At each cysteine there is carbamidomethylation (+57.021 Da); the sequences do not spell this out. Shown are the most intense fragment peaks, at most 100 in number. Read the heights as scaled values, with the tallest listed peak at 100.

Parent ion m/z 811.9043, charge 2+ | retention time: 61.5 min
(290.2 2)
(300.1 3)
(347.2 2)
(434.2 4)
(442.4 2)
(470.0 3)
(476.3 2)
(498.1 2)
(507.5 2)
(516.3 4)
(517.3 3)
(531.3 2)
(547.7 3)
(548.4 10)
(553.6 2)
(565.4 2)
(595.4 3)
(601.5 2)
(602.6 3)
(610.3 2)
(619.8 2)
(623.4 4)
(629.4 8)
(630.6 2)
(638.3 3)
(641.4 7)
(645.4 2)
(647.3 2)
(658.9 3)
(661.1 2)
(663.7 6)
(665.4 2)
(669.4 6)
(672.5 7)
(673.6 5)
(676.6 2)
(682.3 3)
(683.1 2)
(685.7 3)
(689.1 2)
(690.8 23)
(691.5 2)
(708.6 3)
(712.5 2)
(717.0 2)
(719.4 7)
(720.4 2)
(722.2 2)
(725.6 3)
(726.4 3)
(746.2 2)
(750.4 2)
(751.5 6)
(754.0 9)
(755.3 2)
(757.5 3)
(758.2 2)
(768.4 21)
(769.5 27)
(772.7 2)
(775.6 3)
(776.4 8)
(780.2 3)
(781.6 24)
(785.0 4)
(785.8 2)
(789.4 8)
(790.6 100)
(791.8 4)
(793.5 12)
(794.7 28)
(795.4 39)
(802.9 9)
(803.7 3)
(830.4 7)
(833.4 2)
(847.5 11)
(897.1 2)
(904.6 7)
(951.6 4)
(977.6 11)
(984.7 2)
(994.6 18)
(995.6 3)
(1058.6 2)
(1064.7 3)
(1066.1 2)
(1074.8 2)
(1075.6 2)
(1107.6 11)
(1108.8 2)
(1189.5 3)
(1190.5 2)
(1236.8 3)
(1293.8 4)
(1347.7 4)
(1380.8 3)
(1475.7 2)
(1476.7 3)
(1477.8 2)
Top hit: IESGELFQK[Carbamyl]NSAEK [0.90]
Mods: carbamylation on K9 | Monoisotopic mass: 1621.7948 Da | Precursor mass error: -0.4 ppm | Bond coverage: 11 of 13 | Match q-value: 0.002 | From protein: 2-oxoglutarate dehydrogenase E1 component (odhA, P23129) | Measured neutral mass: 1621.794 Da | Residues the ladder does not order: I1-E2, S11-A12
Interpreted peaks: 434.2 -> y4; 516.3 -> b5; 531.3 -> y5-NH3; 548.4 -> y5; 629.4 -> b6; 630.6 -> b6+i; 690.8 -> y12^2; 719.4 -> y6; 720.4 -> y6+i; 776.4 -> b7; 802.9 -> precursor-H2O^2; 830.4 -> y7-NH3; 847.5 -> y7; 904.6 -> b8; 977.6 -> y8-NH3; 994.6 -> y8; 995.6 -> y8+i; 1058.6 -> b9-NH3; 1075.6 -> b9; 1107.6 -> y9; 1108.8 -> y9+i; 1236.8 -> y10; 1293.8 -> y11; 1347.7 -> b12; 1380.8 -> y12; 1476.7 -> b13; 1477.8 -> b13+i

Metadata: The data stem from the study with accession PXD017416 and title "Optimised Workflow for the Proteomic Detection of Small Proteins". Derived from Bacillus subtilis subsp. subtilis str. 168. Sample details: strain: 168 trp+; material: cells; extract: Lys-C digest; method: LTQ Orbitrap Elite, CID. Peptide fragmentation: CID. Fragments were measured at unit resolution, so match them within 0.5 m/z.